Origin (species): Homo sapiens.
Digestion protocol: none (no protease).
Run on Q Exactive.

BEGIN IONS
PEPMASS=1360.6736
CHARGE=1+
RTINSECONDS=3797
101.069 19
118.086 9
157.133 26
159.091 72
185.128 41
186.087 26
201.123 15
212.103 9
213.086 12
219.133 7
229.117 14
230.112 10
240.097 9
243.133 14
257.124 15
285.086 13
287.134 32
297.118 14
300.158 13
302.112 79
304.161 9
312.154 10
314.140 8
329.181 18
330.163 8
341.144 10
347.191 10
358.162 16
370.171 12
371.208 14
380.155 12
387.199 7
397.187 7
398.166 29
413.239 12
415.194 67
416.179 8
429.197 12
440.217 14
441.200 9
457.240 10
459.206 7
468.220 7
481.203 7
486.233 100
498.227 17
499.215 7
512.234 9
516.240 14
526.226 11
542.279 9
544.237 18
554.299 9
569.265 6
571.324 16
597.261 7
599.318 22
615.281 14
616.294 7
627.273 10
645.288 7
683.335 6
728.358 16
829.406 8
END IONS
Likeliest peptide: ALWDIETGQQTV - confident, 99%
Modified residues: none
Formula: C60H93N15O21
Precursor error: -0.5 ppm
Cleavages seen: 9 of 11
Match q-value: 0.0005
Explained peaks: 118.086 is y1+ | 157.133 is a2+ | 159.091 is imm. W | 185.128 is b2+ | 201.123 is y2-H2O+ | 219.133 is y2+ | 287.134 is int(TGQ) | 329.181 is y3-H2O+ | 347.191 is y3+ | 358.162 is int(DIE) | 371.208 is b3+ | 415.194 is int(LWD) | 416.179 is int(ETGQ) | 457.240 is y4-H2O+ | 459.206 is int(DIET) | 486.233 is b4+ | 544.237 is int(WDIE) | 571.324 is a5+ | 599.318 is b5+ | 616.294 is y6-NH3+ | 728.358 is b6+ | 829.406 is b7+